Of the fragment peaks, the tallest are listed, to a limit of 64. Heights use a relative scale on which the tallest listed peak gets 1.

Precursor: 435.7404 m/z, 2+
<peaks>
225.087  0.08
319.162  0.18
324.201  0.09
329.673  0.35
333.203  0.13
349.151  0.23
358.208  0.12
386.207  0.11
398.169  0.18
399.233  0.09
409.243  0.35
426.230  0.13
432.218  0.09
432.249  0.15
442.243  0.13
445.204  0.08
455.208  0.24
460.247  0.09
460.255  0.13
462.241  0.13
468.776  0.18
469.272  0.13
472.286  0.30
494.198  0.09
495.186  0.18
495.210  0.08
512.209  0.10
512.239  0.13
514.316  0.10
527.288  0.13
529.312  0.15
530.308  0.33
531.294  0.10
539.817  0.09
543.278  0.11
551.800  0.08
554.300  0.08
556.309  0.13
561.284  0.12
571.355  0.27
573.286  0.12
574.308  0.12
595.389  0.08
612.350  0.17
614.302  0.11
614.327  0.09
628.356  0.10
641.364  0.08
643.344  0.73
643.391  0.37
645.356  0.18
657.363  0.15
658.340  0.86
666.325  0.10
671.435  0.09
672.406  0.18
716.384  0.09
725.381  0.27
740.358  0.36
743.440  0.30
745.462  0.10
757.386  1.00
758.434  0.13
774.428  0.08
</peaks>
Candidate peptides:
- LNSFYVK (98%)
Chemical formula: C42H63N9O11; Mass error: +1.8 ppm; Share of listed intensity explained: 27%; Backbone bonds with an ion: 4 of 6; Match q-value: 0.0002; Stretches of unproven order: Y5-K7
Fragment matches: 757.386 [y6]; 643.344 [y5]; 740.358 [y6-NH3]; 409.243 [y3]; 349.151 [int NSF]; 398.169 [int SFY]; 556.309 [y4]; 512.209 [int NSFY]; 445.204 [b4-NH3]

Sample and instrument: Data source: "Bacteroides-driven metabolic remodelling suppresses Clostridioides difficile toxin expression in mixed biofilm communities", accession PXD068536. Biological source: Phocaeicola dorei CL02T00C15. The sample: strain: CL02T00C15; medium: SAB+ broth. Digestion of the proteins employed trypsin. Spectra from timsTOF Pro.